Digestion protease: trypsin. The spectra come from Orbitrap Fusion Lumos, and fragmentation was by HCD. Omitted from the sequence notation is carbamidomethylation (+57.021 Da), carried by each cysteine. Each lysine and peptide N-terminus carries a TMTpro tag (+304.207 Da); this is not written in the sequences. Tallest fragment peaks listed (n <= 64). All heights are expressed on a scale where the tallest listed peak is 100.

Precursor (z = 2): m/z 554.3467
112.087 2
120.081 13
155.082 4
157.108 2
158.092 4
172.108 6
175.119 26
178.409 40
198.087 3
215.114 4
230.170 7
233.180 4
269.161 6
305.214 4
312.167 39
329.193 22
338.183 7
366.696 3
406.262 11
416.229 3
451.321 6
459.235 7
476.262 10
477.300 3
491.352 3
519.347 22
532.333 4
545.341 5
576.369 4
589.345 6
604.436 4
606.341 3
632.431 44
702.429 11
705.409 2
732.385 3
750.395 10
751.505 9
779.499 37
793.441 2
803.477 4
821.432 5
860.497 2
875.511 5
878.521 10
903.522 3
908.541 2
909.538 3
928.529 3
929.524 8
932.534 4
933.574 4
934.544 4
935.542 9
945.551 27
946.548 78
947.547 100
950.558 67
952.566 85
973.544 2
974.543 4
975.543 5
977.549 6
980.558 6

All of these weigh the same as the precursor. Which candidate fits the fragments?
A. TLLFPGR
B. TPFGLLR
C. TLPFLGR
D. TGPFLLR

Chosen: A (TLLFPGR). Matches among the b and y ions: 10 for A, 4 for B, 6 for C and 4 for D.

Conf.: very high, 98%
Marked peaks: 112.09 (imm R-NH3); 120.08 (imm F); 157.11 (y1-H2O); 158.09 (y1-NH3); 175.12 (y1); 215.11 (y2-NH3); 305.21 (cleaved tag); 312.17 (y3-NH3); 329.19 (y3); 406.26 (b1); 459.24 (y4-NH3); 476.26 (y4); 491.35 (a2); 519.35 (b2); 545.34 (precursor-H2O++); 589.35 (y5); 604.44 (a3); 632.43 (b3); 702.43 (y6); 751.51 (a4); 779.50 (b4); 933.57 (b6)